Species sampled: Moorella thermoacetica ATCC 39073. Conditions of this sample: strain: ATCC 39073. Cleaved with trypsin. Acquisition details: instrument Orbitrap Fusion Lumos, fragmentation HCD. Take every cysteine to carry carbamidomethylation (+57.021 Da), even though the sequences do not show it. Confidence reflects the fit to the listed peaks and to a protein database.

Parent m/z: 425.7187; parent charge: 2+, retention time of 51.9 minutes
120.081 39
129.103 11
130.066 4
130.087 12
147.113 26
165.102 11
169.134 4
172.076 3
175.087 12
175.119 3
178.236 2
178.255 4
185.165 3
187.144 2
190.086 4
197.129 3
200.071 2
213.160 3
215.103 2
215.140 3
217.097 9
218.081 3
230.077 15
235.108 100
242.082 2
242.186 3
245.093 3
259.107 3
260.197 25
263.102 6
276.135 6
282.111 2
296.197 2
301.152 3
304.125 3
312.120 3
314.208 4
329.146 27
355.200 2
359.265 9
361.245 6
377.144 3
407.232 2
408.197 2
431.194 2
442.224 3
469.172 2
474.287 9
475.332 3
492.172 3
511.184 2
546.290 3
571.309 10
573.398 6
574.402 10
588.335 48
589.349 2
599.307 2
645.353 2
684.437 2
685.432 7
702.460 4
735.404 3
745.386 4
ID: DFNDVLK (99%)
Mass error: -0.5 ppm; Bonds covered: 6 of 6; Measured neutral mass: 849.423 Da
Ion assignments: 120.081 is imm F | 129.103 is y1-H2O | 130.087 is y1-NH3 | 147.113 is y1 | 185.165 is internal VL-CO | 213.160 is internal VL | 215.103 is internal DV | 230.077 is internal ND | 235.108 is a2 | 242.186 is y2-H2O | 245.093 is b2-H2O | 260.197 is y2 | 263.102 is b2 | 329.146 is internal NDV | 359.265 is y3 | 377.144 is b3 | 474.287 is y4 | 492.172 is b4 | 571.309 is y5-NH3 | 588.335 is y5 | 735.404 is y6